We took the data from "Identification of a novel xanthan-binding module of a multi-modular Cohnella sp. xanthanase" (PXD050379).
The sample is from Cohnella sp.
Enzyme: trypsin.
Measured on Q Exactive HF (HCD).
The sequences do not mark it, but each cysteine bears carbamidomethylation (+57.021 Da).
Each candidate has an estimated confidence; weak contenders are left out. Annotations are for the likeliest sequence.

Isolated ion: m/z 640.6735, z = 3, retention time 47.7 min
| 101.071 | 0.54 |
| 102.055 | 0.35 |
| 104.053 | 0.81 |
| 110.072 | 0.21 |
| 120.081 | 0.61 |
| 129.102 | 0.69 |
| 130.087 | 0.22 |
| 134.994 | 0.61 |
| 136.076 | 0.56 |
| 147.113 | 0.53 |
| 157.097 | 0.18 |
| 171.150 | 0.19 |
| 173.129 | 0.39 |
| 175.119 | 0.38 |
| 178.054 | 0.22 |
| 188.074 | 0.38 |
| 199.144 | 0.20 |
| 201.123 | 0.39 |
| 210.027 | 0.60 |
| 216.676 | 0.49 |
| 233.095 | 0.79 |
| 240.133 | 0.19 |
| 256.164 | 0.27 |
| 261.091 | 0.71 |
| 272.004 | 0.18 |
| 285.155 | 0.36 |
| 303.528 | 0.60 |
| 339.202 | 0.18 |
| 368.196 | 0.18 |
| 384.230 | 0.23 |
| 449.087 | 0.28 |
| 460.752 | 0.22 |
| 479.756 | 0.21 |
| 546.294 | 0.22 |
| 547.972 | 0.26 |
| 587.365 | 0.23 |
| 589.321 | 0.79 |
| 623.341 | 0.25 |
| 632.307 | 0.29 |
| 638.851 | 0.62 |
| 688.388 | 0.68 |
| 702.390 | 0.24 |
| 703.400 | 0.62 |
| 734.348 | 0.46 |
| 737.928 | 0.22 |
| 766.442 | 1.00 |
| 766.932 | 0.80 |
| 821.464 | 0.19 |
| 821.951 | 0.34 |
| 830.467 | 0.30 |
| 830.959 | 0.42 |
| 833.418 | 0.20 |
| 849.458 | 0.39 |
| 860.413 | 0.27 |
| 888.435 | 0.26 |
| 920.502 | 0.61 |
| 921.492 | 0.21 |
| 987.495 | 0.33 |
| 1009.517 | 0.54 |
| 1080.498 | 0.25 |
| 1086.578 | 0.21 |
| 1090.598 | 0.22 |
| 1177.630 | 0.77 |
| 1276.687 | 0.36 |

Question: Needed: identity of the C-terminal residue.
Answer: Arginine (R).

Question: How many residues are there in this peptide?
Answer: Number of residues: 18.

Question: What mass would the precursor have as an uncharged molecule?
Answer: First m/z − 1.00728, then × 3: 1918.999 Da.

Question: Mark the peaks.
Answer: 766.442 -> y(15)++; 104.053 -> imm(M); 233.095 -> a(2); 589.321 -> y(11)++; 1177.630 -> y(11); 261.091 -> b(2); 129.102 -> internal-GV-CO; 688.388 -> y(13)++; 638.851 -> y(12)++; 120.081 -> imm(F); 920.502 -> y(8); 101.071 -> imm(Q); 849.458 -> y(7); 175.119 -> y(1); 285.155 -> internal-QGV; 1276.687 -> y(12); 102.055 -> imm(E); 821.951 -> y(16)-NH3++; 830.467 -> y(16)++; 256.164 -> internal-GVV; 702.390 -> y(6); 587.365 -> y(5); 1090.598 -> y(10); 737.928 -> y(14)++; 460.752 -> y(8)++; 199.144 -> internal-VV; 171.150 -> internal-VV-CO; 821.464 -> y(16)-H2O++; 157.097 -> internal-GV

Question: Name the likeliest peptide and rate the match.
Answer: MEQGVVVSGIAFDKNVAR
Confidence: 0.99

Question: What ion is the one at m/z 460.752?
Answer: The signal at m/z 460.752 corresponds to y(8)++, namely the last 8 residues (AFDKNVAR), charge 2+.